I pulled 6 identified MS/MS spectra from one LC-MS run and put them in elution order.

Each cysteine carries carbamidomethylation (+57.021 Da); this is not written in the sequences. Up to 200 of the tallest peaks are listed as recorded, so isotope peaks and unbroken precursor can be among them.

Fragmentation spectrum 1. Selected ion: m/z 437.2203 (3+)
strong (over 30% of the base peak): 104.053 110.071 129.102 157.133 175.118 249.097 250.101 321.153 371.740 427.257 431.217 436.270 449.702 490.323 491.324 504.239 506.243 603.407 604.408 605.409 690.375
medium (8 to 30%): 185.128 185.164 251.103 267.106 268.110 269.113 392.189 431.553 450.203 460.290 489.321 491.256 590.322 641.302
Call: QAVIDAAHEAER
Match confidence: 0.99
PTMs: none
Mass error: -2.4 ppm
Bonds covered: 6 of 11
Annotation:
y1 175.12
y4 504.24
y5 641.30
y5^2+ 321.15
y7^2+ 392.19
y8^2+ 449.70
y9^2+ 506.24
parent-H2O^3+ 431.22
H immonium 110.07
parent-H2O^3+ isotope 431.55
y8^2+ isotope 450.20

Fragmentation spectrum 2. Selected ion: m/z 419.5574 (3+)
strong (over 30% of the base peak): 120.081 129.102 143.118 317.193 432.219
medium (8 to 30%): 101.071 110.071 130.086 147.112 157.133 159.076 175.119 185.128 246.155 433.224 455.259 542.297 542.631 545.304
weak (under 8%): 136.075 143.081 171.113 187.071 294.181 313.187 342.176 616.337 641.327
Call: ALQAAADALDAAR
Match confidence: 0.99
PTMs: none
Mass error: -1.3 ppm
Bonds covered: 9 of 12
Annotation:
y1 175.12
y2 246.16
y3 317.19
y4 432.22
y5 545.30
y6 616.34
b2 185.13
b3 313.19
b5 455.26
b7 641.33
a2 157.13
int(AA) 143.08
int(AD-CO) 159.08
int(AD) 187.07
int(QAAA) 342.18
Q immonium 101.07
y4 isotope 433.22

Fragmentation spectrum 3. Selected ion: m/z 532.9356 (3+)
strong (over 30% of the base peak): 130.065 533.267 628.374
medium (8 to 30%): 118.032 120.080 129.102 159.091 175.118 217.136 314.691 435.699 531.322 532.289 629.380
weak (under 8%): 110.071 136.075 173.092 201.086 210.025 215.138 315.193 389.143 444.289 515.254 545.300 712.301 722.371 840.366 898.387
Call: MISHDQWAPSLGVR
Match confidence: 0.90
PTMs: none
Mass error: -1.8 ppm
Bonds covered: 6 of 13
Annotation:
y1 175.12
y4 444.29
y5 531.32
y6 628.37
y6^2+ 314.69
b6 712.30
b7 898.39
a2 217.14
H immonium 110.07
W immonium 159.09
y6^2+ isotope 315.19
y6 isotope 629.38

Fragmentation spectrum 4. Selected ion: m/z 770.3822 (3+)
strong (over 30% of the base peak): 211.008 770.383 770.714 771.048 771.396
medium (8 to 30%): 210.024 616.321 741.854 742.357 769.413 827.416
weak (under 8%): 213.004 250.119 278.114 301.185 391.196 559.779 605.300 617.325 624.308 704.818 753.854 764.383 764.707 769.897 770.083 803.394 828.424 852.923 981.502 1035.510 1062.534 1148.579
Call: RAIDELEPGHECVVVWQGSK
Match confidence: 0.90
PTMs: only the fixed ones
Mass error: -1.0 ppm
Bonds covered: 7 of 19
Annotation:
y5 605.30
y9 1062.53
y13^2+ 741.85
b7 827.42
b9 981.50
b10^2+ 559.78
b11^2+ 624.31
b13^2+ 753.85
b14^2+ 803.39
b15^2+ 852.92
parent-H2O^3+ 764.38
parent-NH3^3+ 764.71
parent^3+ 770.38
y13^2+ isotope 742.36
parent^3+ isotope 770.71
parent^3+ 2nd isotope 771.05
b7 isotope 828.42

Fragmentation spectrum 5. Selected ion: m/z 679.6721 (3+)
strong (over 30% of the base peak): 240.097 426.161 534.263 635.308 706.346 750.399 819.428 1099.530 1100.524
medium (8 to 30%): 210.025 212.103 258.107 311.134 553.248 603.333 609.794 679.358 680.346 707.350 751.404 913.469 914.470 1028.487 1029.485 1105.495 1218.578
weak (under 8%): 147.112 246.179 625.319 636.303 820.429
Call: EKHSLTDYMIIATGTSNR
Match confidence: 0.90
PTMs: none
Mass error: -2.6 ppm
Bonds covered: 5 of 17
Annotation:
y5 534.26
y6 635.31
y7 706.35
y8 819.43
b9 1105.50
b9^2+ 553.25
b10 1218.58
b10^2+ 609.79
y7 isotope 707.35
y8 isotope 820.43

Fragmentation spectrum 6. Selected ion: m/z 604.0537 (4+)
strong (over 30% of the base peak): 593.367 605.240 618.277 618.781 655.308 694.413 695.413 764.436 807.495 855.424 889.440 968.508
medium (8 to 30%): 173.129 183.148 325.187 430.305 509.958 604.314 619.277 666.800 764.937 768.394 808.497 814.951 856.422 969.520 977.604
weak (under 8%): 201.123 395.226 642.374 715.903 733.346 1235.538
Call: MFKHVDAYAGDPILSLMETFK
Match confidence: 0.90
PTMs: none
Mass error: -0.0 ppm
Bonds covered: 7 of 20
Annotation:
y3 395.23
y5 655.31
y6 768.39
y7 855.42
y8 968.51
b11 1235.54
b11^2+ 618.28
b12^2+ 666.80
b11^2+ isotope 618.78
b11^2+ 2nd isotope 619.28
y7 isotope 856.42

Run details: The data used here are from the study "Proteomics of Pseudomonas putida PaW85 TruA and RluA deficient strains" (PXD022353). Source organism: Pseudomonas putida KT2440. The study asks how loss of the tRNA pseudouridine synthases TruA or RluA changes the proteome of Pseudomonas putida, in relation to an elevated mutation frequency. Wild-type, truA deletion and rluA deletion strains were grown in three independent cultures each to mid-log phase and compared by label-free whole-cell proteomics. The sample: strain: PaW85 (KT2440 isogenic); material: whole cells; genotype: rluA deletion; medium: M9 glucose + casamino acids; time: mid-log phase. Protease used: trypsin. What were the spectra measured on? LTQ Orbitrap XL.